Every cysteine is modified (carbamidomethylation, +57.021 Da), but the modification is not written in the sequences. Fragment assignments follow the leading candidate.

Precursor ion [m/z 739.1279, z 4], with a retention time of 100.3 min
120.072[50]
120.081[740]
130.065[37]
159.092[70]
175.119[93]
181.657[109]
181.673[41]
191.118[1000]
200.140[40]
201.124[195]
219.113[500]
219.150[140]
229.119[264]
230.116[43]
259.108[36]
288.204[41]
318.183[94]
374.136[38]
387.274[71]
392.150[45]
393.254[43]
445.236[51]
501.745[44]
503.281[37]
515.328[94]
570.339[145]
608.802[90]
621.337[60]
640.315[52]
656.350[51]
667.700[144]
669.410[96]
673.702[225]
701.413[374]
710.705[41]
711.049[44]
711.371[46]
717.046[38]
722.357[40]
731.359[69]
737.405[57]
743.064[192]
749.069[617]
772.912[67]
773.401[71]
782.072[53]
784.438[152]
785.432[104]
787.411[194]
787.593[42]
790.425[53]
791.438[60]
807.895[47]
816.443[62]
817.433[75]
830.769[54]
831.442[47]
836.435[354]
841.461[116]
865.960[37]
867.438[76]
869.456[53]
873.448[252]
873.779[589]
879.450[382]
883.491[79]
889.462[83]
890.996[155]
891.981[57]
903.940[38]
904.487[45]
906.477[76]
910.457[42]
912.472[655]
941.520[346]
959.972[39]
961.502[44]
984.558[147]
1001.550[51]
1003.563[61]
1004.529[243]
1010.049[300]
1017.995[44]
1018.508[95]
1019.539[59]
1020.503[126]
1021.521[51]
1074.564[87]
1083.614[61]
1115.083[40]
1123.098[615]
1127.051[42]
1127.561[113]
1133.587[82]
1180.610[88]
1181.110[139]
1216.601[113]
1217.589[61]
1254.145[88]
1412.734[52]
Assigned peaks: 175.119 = y1 +R, 288.204 = y2 +I, 387.274 = y3 +V, 515.328 = y4 +Q, 701.413 = y5 +W, 816.443 = y6 +D, 1004.529 = y8 +ST, 1216.601 = y10 +PD, 608.802 = y10++, 1412.734 = y12 +PV, 841.461 = y14++ +IR, 890.996 = y15++ +V, 941.520 = y16++ +T, 1010.049 = y17++ +H, 673.702 = y17+++, 1074.564 = y18++ +E, 1123.098 = y19++ +P, 749.069 = y19+++, 1180.610 = y20++ +D, 787.411 = y20+++, 1254.145 = y21++ +F, 836.435 = y21+++, 879.450 = y22+++ +E, 912.472 = y23+++ +V, 961.502 = y24+++ +F, 219.113 = b2 +AF, 318.183 = b3 +V, 869.456 = b15++, 1127.051 = b20++, 191.118 = a2, 201.124 = internal-TV, 229.119 = internal-VE, 374.136 = internal-EFD-H2O, 392.150 = internal-EFD, 120.081 = imm(F), 159.092 = imm(W), 1181.110 = y20++ 13C
Rank 1: AFVEFDPEHTVIRPVPDSTDWQVIR
Probability: 99%
Formula: C135H201N35O40
Calculated monoisotopic mass: 2952.4770 Da
Mass error: +1.9 ppm
Cleavages seen: 20 of 24
Species: Mycobacterium tuberculosis
Residues the ladder does not order: I12-R13, P14-V15, P16-D17, S18-T19

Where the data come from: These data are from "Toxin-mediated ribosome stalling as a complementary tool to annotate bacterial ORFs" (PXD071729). In terms of species, the sample is from Mycobacterium tuberculosis H37Rv. Digestion of the proteins employed trypsin. The instrument in this experiment was Orbitrap Eclipse.